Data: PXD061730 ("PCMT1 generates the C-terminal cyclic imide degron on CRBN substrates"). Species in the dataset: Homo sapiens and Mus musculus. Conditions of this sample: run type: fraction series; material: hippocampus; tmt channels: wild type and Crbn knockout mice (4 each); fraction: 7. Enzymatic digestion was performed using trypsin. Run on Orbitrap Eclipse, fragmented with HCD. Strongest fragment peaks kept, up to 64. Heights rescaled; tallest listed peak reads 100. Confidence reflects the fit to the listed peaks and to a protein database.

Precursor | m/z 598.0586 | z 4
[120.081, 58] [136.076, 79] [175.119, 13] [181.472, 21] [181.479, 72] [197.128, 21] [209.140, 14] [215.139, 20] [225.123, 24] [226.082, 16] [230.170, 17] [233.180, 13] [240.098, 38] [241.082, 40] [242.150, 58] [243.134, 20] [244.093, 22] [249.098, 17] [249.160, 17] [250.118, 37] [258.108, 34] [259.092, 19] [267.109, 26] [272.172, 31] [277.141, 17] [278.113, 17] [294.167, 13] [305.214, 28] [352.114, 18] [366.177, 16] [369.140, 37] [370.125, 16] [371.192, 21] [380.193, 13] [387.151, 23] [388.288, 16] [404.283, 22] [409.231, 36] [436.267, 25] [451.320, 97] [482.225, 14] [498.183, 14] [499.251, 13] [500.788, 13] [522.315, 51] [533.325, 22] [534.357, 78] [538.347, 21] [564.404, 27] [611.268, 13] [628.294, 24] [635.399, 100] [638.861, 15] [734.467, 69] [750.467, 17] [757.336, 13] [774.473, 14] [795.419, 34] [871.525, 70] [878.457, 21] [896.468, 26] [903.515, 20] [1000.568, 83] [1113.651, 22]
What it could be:
1) LQEQEELENYIEHVLLHRP	0.99
Chemical formula: C106H165N29O34
Calculated mass: 2388.2074 Da
Precursor mass error: -0.9 ppm
Explained intensity: 61%
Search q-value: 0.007
Measured neutral mass: 2388.205 Da
Order not shown by the fragments: L1-Q2, L7-N9, R18-P19
Peak annotations: imm(Y) (136.076), int. EL-28 (215.139), b2-17 (225.123), int. EN-18 (226.082), int. QE-18 (240.098), int. EE-18 (241.082), b2 (242.150), int. EL (243.134), int. EN (244.093), int. EH-18 (249.098), int. NY-28 (250.118), int. QE (258.108), int. EE (259.092), int. EH (267.109), y2 (272.172), int. NY (278.113), int. HR (294.167), int. EHV (366.177), int. EQE-18 (369.140), b3 (371.192), int. IEH (380.193), int. EQE (387.151), y3 (409.231), y7^2+ (436.267), b4-17 (482.225), b4 (499.251), y8^2+ (500.788), y4 (522.315), b5-17 (611.268), b5 (628.294), y5 (635.399), y10^2+ (638.861), y6 (734.467), b6 (757.336), y7 (871.525), y8 (1000.568), y9 (1113.651)